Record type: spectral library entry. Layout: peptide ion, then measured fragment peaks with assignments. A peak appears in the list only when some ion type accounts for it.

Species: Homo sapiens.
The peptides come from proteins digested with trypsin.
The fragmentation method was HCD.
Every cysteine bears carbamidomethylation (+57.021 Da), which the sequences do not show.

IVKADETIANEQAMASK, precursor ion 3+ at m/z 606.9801
101.0716	67 [imm(Q)]
102.0555	140 [imm(E)]
129.1025	1000 [y1-H2O]
130.0864	110 [y1-NH3]
147.1128	324 [y1]
185.1653	615 [a2]
186.0870	121 [internal-AN]
213.1593	148 [b2]
216.1355	101 [y2-H2O]
234.1440	539 [y2]
244.0906	89 [internal-NE]
305.1820	554 [y3]
315.1285	121 [internal-ANE]
436.2219	478 [y4]
443.1880	353 [internal-ANEQ]
507.2570	743 [y5]
527.3149	82 [b5]
618.2859	133 [y6-NH3]
635.3138	501 [y6]
739.3953	624 [b7-H2O]
746.3494	137 [y7-H2O]
757.4050	866 [b7]
764.3539	366 [y7]
861.3724	111 [y8-NH3]
870.4897	178 [b8]
878.3994	587 [y8]
932.4108	344 [y9-NH3]
949.4400	698 [y9]
Match confidence: 99%

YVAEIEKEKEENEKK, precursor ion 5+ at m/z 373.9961
129.1026	552 [y1-H2O]
130.0867	116 [y1-NH3]
136.0760	1000 [imm(Y)]
143.1183	67 [internal-VA-CO]
147.1130	134 [y1]
171.1131	46 [internal-VA]
173.0924	265 [internal-AE-CO]
201.0874	179 [internal-AE]
215.1394	125 [internal-EI-CO]
235.1440	412 [a2]
240.1346	214 [internal-EK-H2O]
243.1338	46 [internal-EI]
258.1447	38 [internal-EK]
263.1394	128 [b2]
275.2078	100 [y2]
334.1761	47 [b3]
379.6932	64 [y6-H2O^2]
386.2402	42 [y3-H2O]
468.5858	118 [y11^3]
508.2565	68 [y8-H2O^2]
517.2658	59 [y8^2]
518.2944	48 [y4]
535.2786	111 [y13^3]
572.7904	50 [y9-NH3^2]
581.3091	122 [y9^2]
636.8235	89 [y10-H2O^2]
645.8329	107 [y10^2]
693.8530	39 [y11-NH3^2]
702.3749	130 [y11^2]
758.3771	56 [y6-H2O]
776.3819	41 [y6]
1033.5148	39 [y8]
Match confidence: 99%

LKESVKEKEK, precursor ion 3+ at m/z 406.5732
101.1082	12 [imm(K)]
129.1023	1000 [y1-H2O]
130.0865	54 [y1-NH3]
147.1126	98 [y1]
225.1604	17 [b2-NH3]
242.1863	63 [b2]
258.1442	64 [y2-H2O]
276.1553	39 [y2]
331.1982	58 [y5^2]
380.7335	10 [y6^2]
400.5725	172 [p-H2O^3]
404.2510	43 [y3]
424.2461	63 [y7^2]
479.7636	281 [y8-H2O^2]
488.7691	339 [y8^2]
515.2815	37 [y4-H2O]
533.2923	92 [y4]
536.3068	37 [b9^2]
543.8110	110 [y9-H2O^2]
544.3105	132 [y9-H2O^2 13C]
552.8160	473 [y9^2]
661.3875	46 [y5]
847.4858	38 [y7]
958.5135	18 [y8-H2O]
976.5278	18 [y8]
Match confidence: 90%